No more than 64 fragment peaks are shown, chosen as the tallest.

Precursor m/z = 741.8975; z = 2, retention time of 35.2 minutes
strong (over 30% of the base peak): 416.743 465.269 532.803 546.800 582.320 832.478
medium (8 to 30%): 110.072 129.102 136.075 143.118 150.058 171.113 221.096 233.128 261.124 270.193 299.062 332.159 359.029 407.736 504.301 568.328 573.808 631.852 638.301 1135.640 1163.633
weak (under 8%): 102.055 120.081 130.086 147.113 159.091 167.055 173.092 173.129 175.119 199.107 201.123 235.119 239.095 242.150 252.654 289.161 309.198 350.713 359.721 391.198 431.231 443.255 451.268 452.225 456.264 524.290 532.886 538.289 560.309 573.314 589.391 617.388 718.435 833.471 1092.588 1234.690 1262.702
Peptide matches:
1. RLPHLTNPYAVAM	confident
PTMs: none; Chemical formula: C67H107N19O17S; Theoretical neutral mass: 1481.7813 Da; Precursor mass error: -0.6 ppm; Share of listed intensity explained: 69%; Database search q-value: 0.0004
Fragment matches:
y1: 150.058
y2: 221.096
y4: 391.198
b2: 270.193
b4: 504.301
b5: 617.388
b6: 718.435
b6^2: 359.721
b7: 832.478
b7^2: 416.743
b8^2: 465.269
b9: 1092.588
b9^2: 546.800
b10: 1163.633
b10^2: 582.320
b11: 1262.702
b11^2: 631.852
b6-18^2: 350.713
b7-18^2: 407.736
b8-18^2: 456.264
b9-17^2: 538.289
b10-18^2: 573.314
b10-17^2: 573.808
a5: 589.391
a10: 1135.640
internal AV-28: 143.118
internal AV: 171.113
internal PY-28: 233.128
internal PH: 235.119
internal AVA: 242.150
internal PY: 261.124
internal PYA: 332.159
internal PYAV: 431.231
imm(H): 110.072
imm(Y): 136.075

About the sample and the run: Taxonomy: Salmo salar. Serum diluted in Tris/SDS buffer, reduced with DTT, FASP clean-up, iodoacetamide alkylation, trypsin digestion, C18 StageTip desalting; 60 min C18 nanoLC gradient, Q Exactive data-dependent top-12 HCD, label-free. Experimental condition: material: blood serum. Protein cleavage by trypsin. MS instrument: Q Exactive | fragmentation: HCD.